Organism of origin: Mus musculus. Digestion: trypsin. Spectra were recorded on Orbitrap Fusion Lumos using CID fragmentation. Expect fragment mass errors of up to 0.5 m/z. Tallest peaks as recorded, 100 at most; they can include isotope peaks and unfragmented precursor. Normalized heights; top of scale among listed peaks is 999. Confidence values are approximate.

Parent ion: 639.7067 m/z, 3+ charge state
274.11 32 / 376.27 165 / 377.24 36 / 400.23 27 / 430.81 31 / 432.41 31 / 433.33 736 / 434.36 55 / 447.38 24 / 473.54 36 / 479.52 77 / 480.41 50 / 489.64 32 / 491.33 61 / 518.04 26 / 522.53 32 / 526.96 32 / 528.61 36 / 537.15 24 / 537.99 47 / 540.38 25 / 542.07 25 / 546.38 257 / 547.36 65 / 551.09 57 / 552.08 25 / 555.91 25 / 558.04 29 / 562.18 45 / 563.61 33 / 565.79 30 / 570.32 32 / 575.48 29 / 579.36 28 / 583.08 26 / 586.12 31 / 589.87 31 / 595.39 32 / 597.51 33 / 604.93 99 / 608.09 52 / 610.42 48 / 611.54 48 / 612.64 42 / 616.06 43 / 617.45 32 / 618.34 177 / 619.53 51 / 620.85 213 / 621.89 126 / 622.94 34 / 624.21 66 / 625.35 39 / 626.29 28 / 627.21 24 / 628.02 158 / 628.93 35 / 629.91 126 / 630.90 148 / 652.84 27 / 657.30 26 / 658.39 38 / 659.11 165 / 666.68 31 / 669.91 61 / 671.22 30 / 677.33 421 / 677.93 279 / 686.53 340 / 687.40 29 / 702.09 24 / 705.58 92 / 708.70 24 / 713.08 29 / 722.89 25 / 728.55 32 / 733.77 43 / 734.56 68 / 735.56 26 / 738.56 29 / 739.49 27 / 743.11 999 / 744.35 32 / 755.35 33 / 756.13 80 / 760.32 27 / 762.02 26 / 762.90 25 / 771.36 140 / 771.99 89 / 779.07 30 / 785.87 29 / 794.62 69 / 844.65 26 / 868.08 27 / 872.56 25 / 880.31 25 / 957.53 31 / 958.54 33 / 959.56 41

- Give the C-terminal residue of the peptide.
  K (lysine).

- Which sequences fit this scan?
  (tmt)-SLNIADQEGTLLGK(tmt)
Confidence: confident, 99%

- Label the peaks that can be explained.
  743.11 b12^2, 433.33 y2, 677.33 b11-18^2, 686.53 b11^2, 546.38 y3, 620.85 b10-18^2, 376.27 y1, 630.90 y10^2, 771.36 b13^2, 629.91 b10^2, 547.36 y3 iso1, 434.36 y2 iso1, 377.24 y1 iso1, 728.55 b5

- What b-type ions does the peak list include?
  b5, b10, b11, b12 and b13.

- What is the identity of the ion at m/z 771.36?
  Peak at m/z 771.36, assigned b13^2: the first 13 residues (SLNIADQEGTLLG), charge 2+.

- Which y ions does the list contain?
  y1, y2, y3 and y10.